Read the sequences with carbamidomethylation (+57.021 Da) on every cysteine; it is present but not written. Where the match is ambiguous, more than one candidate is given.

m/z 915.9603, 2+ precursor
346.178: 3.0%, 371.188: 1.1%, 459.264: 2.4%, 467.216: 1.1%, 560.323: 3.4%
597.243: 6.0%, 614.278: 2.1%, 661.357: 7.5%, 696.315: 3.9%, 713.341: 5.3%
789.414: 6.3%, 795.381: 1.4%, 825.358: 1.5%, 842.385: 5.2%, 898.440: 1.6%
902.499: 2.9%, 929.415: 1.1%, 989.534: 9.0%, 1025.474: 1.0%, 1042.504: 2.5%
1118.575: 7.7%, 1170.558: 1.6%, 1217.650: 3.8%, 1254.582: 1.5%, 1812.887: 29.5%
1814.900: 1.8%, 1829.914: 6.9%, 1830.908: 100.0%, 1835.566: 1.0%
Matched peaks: 346.18 = y3 +GNR, 459.26 = y4 +I, 661.36 = y6 +TT, 789.41 = y7 +Q, 902.50 = y8 +L, 989.53 = y9 +S, 1118.58 = y10 +E, 1217.65 = y11 +V, 795.38 = y14^2+ +ENE, 371.19 = b3 +QLE, 614.28 = b5 +NE, 713.34 = b6 +V, 842.39 = b7 +E, 929.42 = b8 +S, 1042.50 = b9 +L, 1170.56 = b10 +Q, 467.22 = b4-H2O, 597.24 = b5-NH3, 696.32 = b6-NH3, 825.36 = b7-NH3, 1025.47 = b9-NH3, 1254.58 = b11-NH3, 1830.91 = precursor
Peptide matches:
- QLENEVESLQTTIGNR	99%
Formula: C75H127N23O30
Theoretical neutral mass: 1829.9119 Da
Bonds covered: 10 of 15
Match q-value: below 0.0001
Protein match: Septin-type G domain-containing protein (PDIGIT_LOCUS3028, A0A9W4U7V6)
Residues the ladder does not order: Q1-L2, N4-E5, G14-R16

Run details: Material from Periconia digitata was analysed. Recorded for this sample: strain: Y3 (CNCM I-4278); material: mycelium. The peptides come from proteins digested with trypsin. The data come from timsTOF Pro.